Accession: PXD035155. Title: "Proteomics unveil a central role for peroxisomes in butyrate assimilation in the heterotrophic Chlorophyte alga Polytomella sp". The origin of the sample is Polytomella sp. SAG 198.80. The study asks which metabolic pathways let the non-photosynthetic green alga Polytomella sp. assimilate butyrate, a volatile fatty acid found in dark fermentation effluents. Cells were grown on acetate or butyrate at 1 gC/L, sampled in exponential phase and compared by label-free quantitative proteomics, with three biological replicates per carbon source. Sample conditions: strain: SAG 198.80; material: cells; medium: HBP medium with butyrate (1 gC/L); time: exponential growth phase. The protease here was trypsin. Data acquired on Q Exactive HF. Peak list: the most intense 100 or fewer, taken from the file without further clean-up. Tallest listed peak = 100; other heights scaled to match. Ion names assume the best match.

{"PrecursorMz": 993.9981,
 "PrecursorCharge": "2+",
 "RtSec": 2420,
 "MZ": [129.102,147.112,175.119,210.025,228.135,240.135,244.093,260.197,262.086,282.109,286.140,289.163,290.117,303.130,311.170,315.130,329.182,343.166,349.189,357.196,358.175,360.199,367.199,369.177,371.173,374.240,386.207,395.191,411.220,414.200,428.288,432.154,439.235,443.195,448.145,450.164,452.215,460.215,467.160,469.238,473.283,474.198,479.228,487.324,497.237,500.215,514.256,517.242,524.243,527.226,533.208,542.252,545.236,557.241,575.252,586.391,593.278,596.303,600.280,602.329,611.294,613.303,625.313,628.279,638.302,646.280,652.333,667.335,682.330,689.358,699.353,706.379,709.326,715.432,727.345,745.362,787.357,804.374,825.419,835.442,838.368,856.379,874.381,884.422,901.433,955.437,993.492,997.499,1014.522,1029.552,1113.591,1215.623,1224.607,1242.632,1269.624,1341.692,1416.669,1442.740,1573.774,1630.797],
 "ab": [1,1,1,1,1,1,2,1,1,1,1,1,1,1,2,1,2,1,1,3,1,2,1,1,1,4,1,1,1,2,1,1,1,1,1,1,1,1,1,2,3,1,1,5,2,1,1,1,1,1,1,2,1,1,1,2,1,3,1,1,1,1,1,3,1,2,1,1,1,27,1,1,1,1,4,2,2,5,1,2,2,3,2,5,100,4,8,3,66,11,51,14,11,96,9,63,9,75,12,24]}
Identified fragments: y1 +R at 175.119, y2 +N at 289.163, y3 +A at 360.199, y4 +I at 473.283, y5 +E at 602.329, y6 +S at 689.358, y7 +D at 804.374, y8 +P at 901.433, y9 +L at 1014.522, y10 +V at 1113.591, y11 +E at 1242.632, y12 +V at 1341.692, y13 +T at 1442.740, y14 +M at 1573.774, y15 +G at 1630.797, b3 +ADG at 244.093, b5 +LG at 414.200, b6 +M at 545.236, b7 +T at 646.280, b8 +V at 745.362, b9 +E at 874.381, y3-NH3 at 343.166, y7-NH3 at 787.357, y8-NH3 at 884.422, y9-NH3 at 997.499, y11-H2O at 1224.607, y11-NH3++ at 613.303, b6-H2O at 527.226, b7-H2O at 628.279, b8-H2O at 727.345, b9-H2O at 856.379, b10-H2O at 955.437, a6 at 517.242, GLG internal at 228.135, DGL internal at 286.140, GMT internal at 290.117
Top hit: ADGLGMTVEVLPDSEIANR (secure)
Modifications: none
Molecular formula: C83H139N23O31S
Theoretical neutral mass: 1985.9728 Da
Matched intensity: 82%
Protein match: Glycine cleavage system P-protein N-terminal domain-containing protein (PPAR00522_LOCUS19934, A0A7S0VS26)
Neutral mass: 1985.982 Da